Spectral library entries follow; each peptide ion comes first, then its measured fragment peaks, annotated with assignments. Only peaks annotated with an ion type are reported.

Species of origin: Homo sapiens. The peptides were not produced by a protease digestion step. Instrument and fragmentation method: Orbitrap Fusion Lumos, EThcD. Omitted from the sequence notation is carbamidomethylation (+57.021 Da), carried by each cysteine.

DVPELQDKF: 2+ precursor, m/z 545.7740
[975.514, 62] y8, [959.498, 146] z8,
[942.491, 999] c8, [876.456, 104] y7,
[814.397, 724] c7, [813.389, 80] c7-H,
[763.374, 103] z6, [698.362, 167] c6-H,
[650.351, 75] y5, [634.334, 355] z5,
[522.259, 145] z4+H, [187.109, 230] a2,
[120.081, 189] immonium F
Confidence: 99%